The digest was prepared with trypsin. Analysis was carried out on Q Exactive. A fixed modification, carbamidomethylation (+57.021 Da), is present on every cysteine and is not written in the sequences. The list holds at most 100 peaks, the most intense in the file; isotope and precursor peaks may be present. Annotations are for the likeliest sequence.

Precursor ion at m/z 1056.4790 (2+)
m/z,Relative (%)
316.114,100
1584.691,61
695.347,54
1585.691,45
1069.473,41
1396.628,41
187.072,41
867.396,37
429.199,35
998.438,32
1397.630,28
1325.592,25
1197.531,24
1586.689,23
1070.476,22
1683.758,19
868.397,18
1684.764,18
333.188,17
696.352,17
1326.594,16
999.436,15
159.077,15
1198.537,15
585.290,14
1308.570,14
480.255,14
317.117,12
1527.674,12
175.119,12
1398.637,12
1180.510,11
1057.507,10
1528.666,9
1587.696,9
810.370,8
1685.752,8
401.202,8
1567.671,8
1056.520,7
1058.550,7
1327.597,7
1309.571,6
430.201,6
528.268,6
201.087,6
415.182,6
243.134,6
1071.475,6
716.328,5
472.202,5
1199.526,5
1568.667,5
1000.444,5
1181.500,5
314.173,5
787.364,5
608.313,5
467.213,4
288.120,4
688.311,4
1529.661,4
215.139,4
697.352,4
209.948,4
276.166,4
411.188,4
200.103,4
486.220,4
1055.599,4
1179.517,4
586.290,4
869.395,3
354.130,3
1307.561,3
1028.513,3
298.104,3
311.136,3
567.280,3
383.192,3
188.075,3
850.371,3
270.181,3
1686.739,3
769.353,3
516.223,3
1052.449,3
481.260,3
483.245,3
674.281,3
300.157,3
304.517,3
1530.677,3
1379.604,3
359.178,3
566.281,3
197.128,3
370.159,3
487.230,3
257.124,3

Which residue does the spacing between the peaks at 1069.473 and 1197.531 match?
A gap of 128.058 fits glutamine (Q), residue mass 128.059.

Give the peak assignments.
316.114 -> b3; 1584.691 -> y15; 695.347 -> y6; 1585.691 -> y15 iso1; 1069.473 -> y10; 1396.628 -> y13; 187.072 -> b2; 867.396 -> y8; 429.199 -> b4; 998.438 -> y9; 1397.630 -> y13 iso1; 1325.592 -> y12; 1197.531 -> y11; 1586.689 -> y15 iso2; 1070.476 -> y10 iso1; 1683.758 -> y16; 868.397 -> y8 iso1; 1684.764 -> y16 iso1; 333.188 -> y3; 696.352 -> y6 iso1; 1326.594 -> y12 iso1; 999.436 -> y9 iso1; 159.077 -> a2; 1198.537 -> y11 iso1; 585.290 -> b6; 1308.570 -> y12-NH3; 480.255 -> y4; 317.117 -> b3 iso1; 1527.674 -> y14; 175.119 -> y1; 1398.637 -> y13 iso2; 1180.510 -> y11-NH3; 1528.666 -> y14 iso1; 1587.696 -> y15 iso3; 810.370 -> y7; 401.202 -> a4; 1567.671 -> y15-NH3; 1327.597 -> y12 iso2; 1309.571 -> y12-NH3 iso1; 430.201 -> b4 iso1; 528.268 -> b5; 201.087 -> int AE; 243.134 -> int EI; 1071.475 -> y10 iso2; 716.328 -> b7; 1568.667 -> y15-NH3 iso1; 1000.444 -> y9 iso2; 314.173 -> int AEI; 787.364 -> b8; 608.313 -> y5; 288.120 -> a3; 1529.661 -> y14 iso2; 215.139 -> int EI-CO; 697.352 -> y6 iso2; 276.166 -> y2; 411.188 -> b4-H2O; 200.103 -> int AQ; 1179.517 -> y11-H2O; 586.290 -> b6 iso1; 869.395 -> y8 iso2; 298.104 -> b3-H2O; 567.280 -> b6-H2O; 188.075 -> b2 iso1; 850.371 -> y8-NH3; 270.181 -> int IVG; 769.353 -> b8-H2O; 1052.449 -> y10-NH3; 481.260 -> y4 iso1; 1530.677 -> y14 iso3; 1379.604 -> y13-NH3; 257.124 -> int QQ

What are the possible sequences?
DAEIVGMAQQAMGDSQFGTR, probability 99%

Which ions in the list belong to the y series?
y1, y2, y3, y4, y5, y6, y7, y8, y9, y10, y11, y12, y13, y14, y15 and y16.

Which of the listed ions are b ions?
b2, b3, b4, b5, b6, b7 and b8.

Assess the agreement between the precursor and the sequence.
Using the theoretical m/z of 1056.4779, one obtains an error of +1.1 ppm.